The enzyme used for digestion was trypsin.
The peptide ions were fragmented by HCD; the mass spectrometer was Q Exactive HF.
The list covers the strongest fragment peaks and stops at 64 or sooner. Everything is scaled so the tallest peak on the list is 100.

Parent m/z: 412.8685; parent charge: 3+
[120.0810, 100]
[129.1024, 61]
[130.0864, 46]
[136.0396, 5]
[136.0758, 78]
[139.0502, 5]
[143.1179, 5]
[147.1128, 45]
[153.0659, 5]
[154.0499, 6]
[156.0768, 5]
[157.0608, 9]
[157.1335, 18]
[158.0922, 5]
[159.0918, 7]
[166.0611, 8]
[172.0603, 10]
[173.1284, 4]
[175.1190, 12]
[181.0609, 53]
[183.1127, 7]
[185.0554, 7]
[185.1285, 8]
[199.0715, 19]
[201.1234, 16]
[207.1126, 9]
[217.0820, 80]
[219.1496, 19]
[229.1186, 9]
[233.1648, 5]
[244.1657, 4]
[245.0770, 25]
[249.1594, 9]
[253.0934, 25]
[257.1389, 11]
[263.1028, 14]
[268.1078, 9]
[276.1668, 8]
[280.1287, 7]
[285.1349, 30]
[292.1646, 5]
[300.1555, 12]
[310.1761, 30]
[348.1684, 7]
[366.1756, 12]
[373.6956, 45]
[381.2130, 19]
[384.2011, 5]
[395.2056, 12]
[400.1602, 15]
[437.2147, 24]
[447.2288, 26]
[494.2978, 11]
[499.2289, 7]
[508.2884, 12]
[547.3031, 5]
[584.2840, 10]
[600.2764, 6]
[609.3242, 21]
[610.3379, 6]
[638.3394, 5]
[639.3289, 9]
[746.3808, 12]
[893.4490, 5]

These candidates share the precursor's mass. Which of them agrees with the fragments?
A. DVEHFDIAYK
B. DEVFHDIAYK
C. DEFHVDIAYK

B fits best.

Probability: 99%
Fragment assignments: 120.0810 is imm(F), 217.0820 is a2, 136.0758 is imm(Y), 129.1024 is y1-18, 130.0864 is y1-17, 373.6956 is y6(2+), 147.1128 is y1, 310.1761 is y2, 285.1349 is FH internal, 447.2288 is y7(2+), 253.0934 is HD internal, 245.0770 is b2, 437.2147 is HDIA internal, 609.3242 is y5, 381.2130 is y3, 157.1335 is IA-28 internal, 201.1234 is EV-28 internal, 400.1602 is FHD internal, 300.1555 is DIA internal, 746.3808 is y6, 366.1756 is HDI internal, 494.2978 is y4, 257.1389 is FH-28 internal, 229.1186 is EV internal, 185.1285 is IA internal, 499.2289 is VFHD internal, 292.1646 is y2-18, 893.4490 is y7, 384.2011 is VFH internal